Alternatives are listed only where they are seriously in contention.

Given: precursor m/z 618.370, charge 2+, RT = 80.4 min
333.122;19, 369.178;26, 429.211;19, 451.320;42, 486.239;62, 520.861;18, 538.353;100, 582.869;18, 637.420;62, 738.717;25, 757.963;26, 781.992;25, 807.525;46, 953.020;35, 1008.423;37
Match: [+42.0106]-SLWGLVSK[+304.2071]
Probability correct: 0.99
Modified residues: acetylation on the N-terminus and a TMTpro tag on K8; Molecular formula: C52[13C]7H95N11[15N]2O15; Backbone bonds with an ion: 5 of 7; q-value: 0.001
Fragment matches: [(451.320, "y1"), (538.353, "y2"), (637.420, "y3"), (807.525, "y5"), (429.211, "b3"), (486.239, "b4")]

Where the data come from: The sample is from Homo sapiens. Experimental condition: run type: fraction series; extract: whole proteome (no phospho-enrichment); tmt channels: vehicle (DMSO) or ALK inhibitor (AL1), monoculture or coculture with fibroblasts, 4 replicates each; fraction: 23. The proteins were cleaved with trypsin. Note that the instrument was Q Exactive.